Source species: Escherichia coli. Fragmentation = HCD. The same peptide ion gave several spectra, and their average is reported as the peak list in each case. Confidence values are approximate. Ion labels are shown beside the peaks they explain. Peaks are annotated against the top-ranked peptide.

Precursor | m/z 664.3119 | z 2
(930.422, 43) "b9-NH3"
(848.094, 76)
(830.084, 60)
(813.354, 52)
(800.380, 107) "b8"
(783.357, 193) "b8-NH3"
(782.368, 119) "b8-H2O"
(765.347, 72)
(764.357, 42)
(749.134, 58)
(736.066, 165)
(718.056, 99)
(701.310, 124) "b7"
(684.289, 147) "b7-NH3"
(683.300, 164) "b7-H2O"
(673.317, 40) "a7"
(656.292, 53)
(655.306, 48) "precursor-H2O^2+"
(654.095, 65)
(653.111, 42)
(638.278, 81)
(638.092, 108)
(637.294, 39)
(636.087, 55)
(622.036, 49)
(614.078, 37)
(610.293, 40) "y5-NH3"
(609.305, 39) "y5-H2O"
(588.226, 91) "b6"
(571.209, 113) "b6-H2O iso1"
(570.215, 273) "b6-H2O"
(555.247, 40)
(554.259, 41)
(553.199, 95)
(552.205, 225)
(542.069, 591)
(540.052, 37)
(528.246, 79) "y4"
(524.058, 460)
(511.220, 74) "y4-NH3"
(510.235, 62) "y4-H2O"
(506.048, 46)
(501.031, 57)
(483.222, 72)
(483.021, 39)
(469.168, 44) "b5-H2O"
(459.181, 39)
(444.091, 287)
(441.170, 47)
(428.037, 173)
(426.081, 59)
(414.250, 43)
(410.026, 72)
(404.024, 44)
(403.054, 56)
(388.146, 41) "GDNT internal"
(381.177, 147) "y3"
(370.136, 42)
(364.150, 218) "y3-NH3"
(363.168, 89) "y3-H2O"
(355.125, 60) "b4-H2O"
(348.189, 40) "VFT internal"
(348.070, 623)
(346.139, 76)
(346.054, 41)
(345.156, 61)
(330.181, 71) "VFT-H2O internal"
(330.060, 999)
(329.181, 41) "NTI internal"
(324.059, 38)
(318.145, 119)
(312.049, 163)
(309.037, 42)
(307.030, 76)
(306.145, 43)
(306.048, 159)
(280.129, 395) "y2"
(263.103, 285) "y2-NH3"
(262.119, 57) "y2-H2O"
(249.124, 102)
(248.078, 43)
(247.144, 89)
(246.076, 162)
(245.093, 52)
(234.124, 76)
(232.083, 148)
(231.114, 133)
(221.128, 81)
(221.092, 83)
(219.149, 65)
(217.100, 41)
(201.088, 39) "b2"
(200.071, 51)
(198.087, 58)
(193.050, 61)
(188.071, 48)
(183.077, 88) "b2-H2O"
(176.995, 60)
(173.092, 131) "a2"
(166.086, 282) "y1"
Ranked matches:
- EAGDNTIVFTNF, probability 0.99
Chemical formula: C59H86N14O21 | Calculated monoisotopic mass: 1326.6092 Da | Intensity explained: 34%